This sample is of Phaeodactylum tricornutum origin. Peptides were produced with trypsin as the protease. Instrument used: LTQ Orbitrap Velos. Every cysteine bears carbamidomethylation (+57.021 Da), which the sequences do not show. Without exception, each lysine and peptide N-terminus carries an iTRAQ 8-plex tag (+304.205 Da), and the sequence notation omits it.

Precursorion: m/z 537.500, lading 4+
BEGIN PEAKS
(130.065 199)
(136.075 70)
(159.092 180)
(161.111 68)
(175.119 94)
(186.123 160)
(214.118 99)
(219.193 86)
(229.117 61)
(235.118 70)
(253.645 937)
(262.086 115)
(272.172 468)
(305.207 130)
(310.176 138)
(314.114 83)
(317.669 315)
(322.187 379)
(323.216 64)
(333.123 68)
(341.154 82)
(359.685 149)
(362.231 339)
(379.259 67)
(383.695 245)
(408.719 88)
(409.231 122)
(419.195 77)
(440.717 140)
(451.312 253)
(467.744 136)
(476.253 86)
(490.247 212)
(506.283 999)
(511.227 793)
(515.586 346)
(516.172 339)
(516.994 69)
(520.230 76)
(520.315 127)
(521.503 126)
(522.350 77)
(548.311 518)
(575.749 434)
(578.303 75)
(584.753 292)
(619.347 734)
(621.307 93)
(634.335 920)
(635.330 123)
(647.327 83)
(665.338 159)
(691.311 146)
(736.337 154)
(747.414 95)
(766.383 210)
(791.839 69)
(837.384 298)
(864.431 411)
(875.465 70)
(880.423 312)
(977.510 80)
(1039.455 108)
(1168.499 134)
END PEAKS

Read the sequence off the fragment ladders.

The precursor at m/z 537.500, charge 4+, has a neutral mass of 2145.971 Da.

Here is the y series, read from the C-terminus and starting from water plus a proton (19.018):
y1 175.119: +156.101 = R
y2 272.172: +97.053 = P
y3 409.231: +137.059 = H
y4 506.283: +97.052 = P
y5 621.307: +115.024 = D
y6 736.337: +115.030 = D
y7 837.384: +101.047 = T
y 1039.455: +202.071 = perhaps A + M, or D + S (order unknown)
y 1168.499: +129.044 = E
Final y -> MH+: 978.48 = a gap of unknown composition

With a proton (1.007) as the starting point, the b ladder from the N-terminus reads:
b1 362.231: +361.224 = G with the terminal +304.21
b2 548.311: +186.080 = W
b3 619.347: +71.036 = A
b4 766.383: +147.036 = M(+15.99)
b5 880.423: +114.040 = N

Between the cleavages of b 880.423 and y 1168.499, by the precursor mass: 99.06 = V

What the steps support is GWAM[+15.9949]NVE<gap 202.071>TDDPHPR; they leave the rest open.

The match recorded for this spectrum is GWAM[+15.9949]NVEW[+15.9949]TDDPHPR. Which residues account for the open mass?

202.071 Da is W[+15.9949], whose residues add up to 202.074.
The peptide's calculated mass is 2145.984 Da.

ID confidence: 90%
Matched peaks: y4 = 506.28, y4++ = 253.65, y8-H2O++ = 511.23, b3 = 619.35, b2 = 548.31, y2 = 272.17, y9-H2O++ = 575.75, b1 = 362.23, b5 = 880.42, y7 = 837.38, y9++ = 584.75, b4 = 766.38, immonium W = 159.09, internal NV-CO = 186.12, y6 = 736.34, y11++ = 691.31, y9 = 1168.50, a2 = 520.32, prec-CH4SO++++ = 521.50, y3 = 409.23, internal M[+15.9949]N = 262.09, y8 = 1039.46, internal NV = 214.12, y1 = 175.12, y5 = 621.31, y7++ = 419.20, y8++ = 520.23, internal PH = 235.12, y13-NH3++ = 791.84, internal AM[+15.9949]N = 333.12, internal VE = 229.12